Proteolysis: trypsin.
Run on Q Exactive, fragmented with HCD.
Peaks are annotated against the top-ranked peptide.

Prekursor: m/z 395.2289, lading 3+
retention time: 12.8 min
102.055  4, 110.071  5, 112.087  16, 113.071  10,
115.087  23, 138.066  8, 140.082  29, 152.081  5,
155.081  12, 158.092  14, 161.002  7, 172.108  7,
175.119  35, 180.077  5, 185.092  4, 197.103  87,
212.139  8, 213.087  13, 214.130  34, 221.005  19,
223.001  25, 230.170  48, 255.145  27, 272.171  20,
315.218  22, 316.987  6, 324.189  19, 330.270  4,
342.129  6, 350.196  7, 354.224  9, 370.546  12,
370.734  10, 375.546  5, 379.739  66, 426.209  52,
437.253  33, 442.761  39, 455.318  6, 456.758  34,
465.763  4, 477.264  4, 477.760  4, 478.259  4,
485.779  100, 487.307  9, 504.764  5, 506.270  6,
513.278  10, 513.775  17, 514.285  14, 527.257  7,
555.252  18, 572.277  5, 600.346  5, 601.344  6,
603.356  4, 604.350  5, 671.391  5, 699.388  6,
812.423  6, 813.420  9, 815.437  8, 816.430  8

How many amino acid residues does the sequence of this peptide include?
8 residues long.

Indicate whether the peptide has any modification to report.
Yes. Reportable: a TMT 6/10/11-plex tag on K6.

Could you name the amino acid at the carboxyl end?
Arginine, symbol R.

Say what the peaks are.
175.119: y1 +R | 272.171: y2 +P | 315.218: y3 2+ +K[+229.1629] | 379.739: y4 2+ +E | 437.253: y5 2+ +D | 485.779: y6 2+ +P | 324.189: y6 3+ | 214.130: b2 +GR | 426.209: b4 +PD | 555.252: b5 +E | 456.758: b6 2+ +K[+229.1629] | 158.092: y1-NH3 | 255.145: y2-NH3 | 370.734: y4-H2O 2+ | 477.264: y6-NH3 2+ | 197.103: b2-NH3 | 527.257: a5 | 185.092: internal-PD-CO | 213.087: internal-PD | 342.129: internal-PDE | 455.318: internal-K[+229.1629]P | 487.307: internal-EK[+229.1629] | 699.388: internal-PDEK[+229.1629] | 102.055: immonium E | 112.087: immonium R-NH3 | 230.170: cleaved tag

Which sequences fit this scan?
GRPDEK[+229.1629]PR (firm)